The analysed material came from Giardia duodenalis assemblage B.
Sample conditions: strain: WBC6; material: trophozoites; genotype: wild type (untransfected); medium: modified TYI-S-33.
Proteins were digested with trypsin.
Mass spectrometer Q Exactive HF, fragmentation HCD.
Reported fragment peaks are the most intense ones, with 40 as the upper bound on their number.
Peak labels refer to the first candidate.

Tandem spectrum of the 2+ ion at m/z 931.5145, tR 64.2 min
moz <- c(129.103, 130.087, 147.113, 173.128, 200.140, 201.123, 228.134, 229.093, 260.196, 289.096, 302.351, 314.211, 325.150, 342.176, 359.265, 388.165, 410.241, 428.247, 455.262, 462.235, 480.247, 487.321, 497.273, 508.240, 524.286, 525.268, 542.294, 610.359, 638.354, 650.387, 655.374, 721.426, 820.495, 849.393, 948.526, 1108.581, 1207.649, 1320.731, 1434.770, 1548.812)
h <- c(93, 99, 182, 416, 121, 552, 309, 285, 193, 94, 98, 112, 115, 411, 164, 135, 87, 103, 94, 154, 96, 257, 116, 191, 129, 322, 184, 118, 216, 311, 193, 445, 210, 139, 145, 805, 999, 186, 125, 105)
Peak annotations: 147.113 [y1], 260.196 [y2], 359.265 [y3], 487.321 [y4], 650.387 [y5], 721.426 [y6], 820.495 [y7], 1108.581 [y9], 1207.649 [y10], 1320.731 [y11], 1434.770 [y12], 1548.812 [y13], 201.123 [b2], 314.211 [b3], 428.247 [b4], 542.294 [b5], 655.374 [b6], 129.103 [y1-H2O], 130.087 [y1-NH3], 410.241 [b4-H2O], 524.286 [b5-H2O], 525.268 [b5-NH3], 638.354 [b6-NH3], 173.128 [a2], 200.140 [int LN-CO], 228.134 [int LN], 229.093 [int NN], 289.096 [int C[Carbamidomethyl]Q], 342.176 [int LNN], 388.165 [int VC[Carbamidomethyl]Q], 455.262 [int LLNN], 462.235 [int QVAY]
Peptide candidates:
- SLLNNIVC[Carbamidomethyl]QVAYQVIK	0.99
Mods: carbamidomethylation on C8; Molecular formula: C83H140N22O24S; Calculated mass: 1861.0132 Da; Precursor mass error: +0.7 ppm